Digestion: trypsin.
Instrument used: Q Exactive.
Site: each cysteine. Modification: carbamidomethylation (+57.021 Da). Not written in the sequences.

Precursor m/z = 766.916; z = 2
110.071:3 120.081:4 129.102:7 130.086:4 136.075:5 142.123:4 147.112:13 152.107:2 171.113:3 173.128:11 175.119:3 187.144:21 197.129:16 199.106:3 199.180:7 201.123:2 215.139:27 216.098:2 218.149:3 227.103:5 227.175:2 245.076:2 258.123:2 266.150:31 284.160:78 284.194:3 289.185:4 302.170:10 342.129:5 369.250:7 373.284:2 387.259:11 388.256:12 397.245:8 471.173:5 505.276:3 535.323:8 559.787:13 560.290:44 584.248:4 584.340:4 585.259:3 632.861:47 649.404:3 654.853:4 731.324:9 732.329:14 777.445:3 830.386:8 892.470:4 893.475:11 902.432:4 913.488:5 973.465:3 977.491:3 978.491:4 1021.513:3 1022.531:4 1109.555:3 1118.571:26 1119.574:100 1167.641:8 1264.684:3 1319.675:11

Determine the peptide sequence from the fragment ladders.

Charge 2+ and m/z 766.916 put the neutral mass of the precursor at 1531.817 Da.

The y series is read from the C-terminus and starts from water plus a proton (19.018):
y1 147.112: +128.094 = K
y2 218.149: +71.037 = A
y3 289.185: +71.036 = A
y4 388.256: +99.071 = V
y5 535.323: +147.067 = F
y7 777.445: +242.122 = a gap that may be E + L/I, or K + N (this step gives no order)
y8 892.470: +115.025 = D
y9 1021.513: +129.043 = E
y10 1118.571: +97.058 = P
The last y ion falls 414.25 short of MH+, which corresponds to an unresolved gap

The b-ion series, read from the N-terminus, with a start of 1.007 (one proton):
b2 215.139: +214.132 = a gap that may be L/I + T (this step gives no order)
b3 302.170: +87.031 = S

Between the cleavages of b 302.170 and y 1118.571, by the precursor mass: 113.09 = L/I

What the steps support is <gap 214.132>SLPED<gap 242.122>FVAAK; they leave the rest open. Mass does not tell L from I, so L stands for either.

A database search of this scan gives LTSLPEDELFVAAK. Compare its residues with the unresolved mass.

- LT: calculated 214.132, observed 214.132
- EL: calculated 242.127, observed 242.122
Peptide mass: 1531.813 Da (calculated).

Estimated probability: 0.99
Fragment ions: 120.081 -> imm. F, 129.102 -> y1-18, 130.086 -> y1-17, 147.112 -> y1, 187.144 -> a2, 197.129 -> b2-18, 201.123 -> y2-17, 215.139 -> b2, 218.149 -> y2, 284.160 -> b3-18, 289.185 -> y3, 302.170 -> b3, 342.129 -> int(PED), 388.256 -> y4, 397.245 -> b4-18, 471.173 -> int(PEDE), 535.323 -> y5, 559.787 -> y10^2, 731.324 -> int(PEDELF), 777.445 -> y7, 892.470 -> y8, 1021.513 -> y9, 1118.571 -> y10